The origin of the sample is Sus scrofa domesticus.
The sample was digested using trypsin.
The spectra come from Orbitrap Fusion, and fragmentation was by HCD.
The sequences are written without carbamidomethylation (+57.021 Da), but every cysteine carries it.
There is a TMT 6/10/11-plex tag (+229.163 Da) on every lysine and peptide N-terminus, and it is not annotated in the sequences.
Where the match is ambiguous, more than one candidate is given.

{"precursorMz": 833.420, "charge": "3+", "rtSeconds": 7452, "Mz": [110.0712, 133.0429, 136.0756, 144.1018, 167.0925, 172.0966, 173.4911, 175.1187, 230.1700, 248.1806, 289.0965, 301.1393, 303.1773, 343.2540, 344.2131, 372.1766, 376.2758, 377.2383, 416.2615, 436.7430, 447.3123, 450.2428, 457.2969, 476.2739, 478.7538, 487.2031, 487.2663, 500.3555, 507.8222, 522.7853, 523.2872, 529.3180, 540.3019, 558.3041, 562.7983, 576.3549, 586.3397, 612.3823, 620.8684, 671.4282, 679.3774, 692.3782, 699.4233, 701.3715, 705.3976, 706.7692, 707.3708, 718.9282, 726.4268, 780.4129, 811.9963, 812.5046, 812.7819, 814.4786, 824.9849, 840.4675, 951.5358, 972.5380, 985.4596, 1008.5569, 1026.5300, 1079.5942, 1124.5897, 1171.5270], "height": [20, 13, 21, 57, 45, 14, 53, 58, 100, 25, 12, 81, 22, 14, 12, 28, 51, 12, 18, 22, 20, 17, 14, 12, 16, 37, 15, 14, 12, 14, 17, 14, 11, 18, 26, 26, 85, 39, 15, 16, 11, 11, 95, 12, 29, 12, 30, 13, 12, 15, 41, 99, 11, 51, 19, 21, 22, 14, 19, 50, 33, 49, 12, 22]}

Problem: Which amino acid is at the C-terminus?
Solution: Arginine [R].

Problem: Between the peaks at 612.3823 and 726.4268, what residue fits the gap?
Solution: Delta = 114.0445; match: asparagine (N) (residue mass 114.0429).

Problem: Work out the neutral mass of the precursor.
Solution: 2497.238 Da, the result of (m/z minus 1.00728) times 3.

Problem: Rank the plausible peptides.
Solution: NIELICQENEGENNPVLQR
Assignment confidence: 99%

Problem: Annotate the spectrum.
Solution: 230.1700 cleaved tag; 812.5046 b5; 699.4233 b4; 586.3397 b3; 175.1187 y1; 612.3823 y5; 1026.5300 y9; 303.1773 y2; 840.4675 y7; 416.2615 y3; 671.4282 a4; 972.5380 b6; 457.2969 b2; 133.0429 immonium C(cam); 726.4268 y6; 344.2131 b1

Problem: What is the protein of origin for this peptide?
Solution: Microtubule-associated protein RP/EB family member 1 (MAPRE1, A0A8D0SN16), residues 284 to 302.

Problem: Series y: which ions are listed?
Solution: y1, y2, y3, y5, y6, y7 and y9.